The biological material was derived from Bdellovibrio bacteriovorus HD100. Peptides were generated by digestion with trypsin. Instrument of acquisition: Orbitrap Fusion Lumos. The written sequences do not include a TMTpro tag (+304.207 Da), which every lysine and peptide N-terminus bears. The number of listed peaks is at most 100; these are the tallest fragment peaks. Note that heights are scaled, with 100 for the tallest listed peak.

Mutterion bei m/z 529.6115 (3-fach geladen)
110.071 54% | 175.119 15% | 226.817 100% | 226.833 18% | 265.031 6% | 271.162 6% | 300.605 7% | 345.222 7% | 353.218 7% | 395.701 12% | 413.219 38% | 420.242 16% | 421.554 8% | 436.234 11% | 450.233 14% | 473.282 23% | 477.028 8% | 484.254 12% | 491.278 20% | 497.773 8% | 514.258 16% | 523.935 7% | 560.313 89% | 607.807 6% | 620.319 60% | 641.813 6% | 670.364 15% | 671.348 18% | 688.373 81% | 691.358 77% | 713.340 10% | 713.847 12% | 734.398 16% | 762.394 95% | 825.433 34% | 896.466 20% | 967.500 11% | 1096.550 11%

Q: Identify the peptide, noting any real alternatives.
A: DAEAAHQSGAGLR, probability 99%

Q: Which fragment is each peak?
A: 110.071 -> imm H | 175.119 -> y1 | 345.222 -> y3 | 413.219 -> y8 2+ | 420.242 -> b1 | 450.233 -> b6 2+ | 473.282 -> y5 | 484.254 -> y10 2+ | 491.278 -> b2 | 514.258 -> b7 2+ | 523.935 -> p-NH3 3+ | 560.313 -> y6 | 620.319 -> b3 | 670.364 -> y7-H2O | 671.348 -> y7-NH3 | 688.373 -> y7 | 691.358 -> b4 | 734.398 -> a5 | 762.394 -> b5 | 825.433 -> y8 | 896.466 -> y9 | 967.500 -> y10 | 1096.550 -> y11

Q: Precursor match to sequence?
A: Calculation gives m/z 529.6117, hence an error of -0.4 ppm.

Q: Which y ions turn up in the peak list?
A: y1, y3, y5, y6, y7, y8, y9, y10 and y11.

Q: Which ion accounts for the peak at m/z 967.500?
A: The ion y10 gives the peak at m/z 967.500; it corresponds to the last 10 residues (AAHQSGAGLR), charge 1+.